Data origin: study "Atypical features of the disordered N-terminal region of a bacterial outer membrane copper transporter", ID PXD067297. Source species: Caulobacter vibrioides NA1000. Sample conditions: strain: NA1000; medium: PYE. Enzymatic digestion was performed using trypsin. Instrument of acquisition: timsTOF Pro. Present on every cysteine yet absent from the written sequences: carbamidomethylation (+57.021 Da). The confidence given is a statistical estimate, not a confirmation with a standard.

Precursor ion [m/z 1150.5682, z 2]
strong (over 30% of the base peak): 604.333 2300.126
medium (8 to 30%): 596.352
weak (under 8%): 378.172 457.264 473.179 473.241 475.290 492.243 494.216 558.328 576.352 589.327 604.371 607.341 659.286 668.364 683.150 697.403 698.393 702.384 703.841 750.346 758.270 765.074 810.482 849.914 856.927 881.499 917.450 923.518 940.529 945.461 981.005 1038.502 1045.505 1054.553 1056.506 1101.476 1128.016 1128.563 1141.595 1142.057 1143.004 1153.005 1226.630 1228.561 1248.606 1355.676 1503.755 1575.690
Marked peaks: 596.35 y5 | 697.40 y6 | 810.48 y7 | 1054.55 y9 | 1226.63 y11 | 1355.68 y12 | 604.33 b5 | 945.46 b8 | 473.24 b4-H2O | 1228.56 b11-H2O | 1142.06 precursor-NH3(2+) | 2300.13 precursor
Interpretation: LTFELPDEETADELTPNLPR, probability 90%
Mods: none | Molecular formula: C101H158N24O37 | Monoisotopic mass: 2299.1220 Da | Error: -0.1 ppm | Explained intensity: 69% | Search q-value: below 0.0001 | Measured neutral mass: 2299.122 Da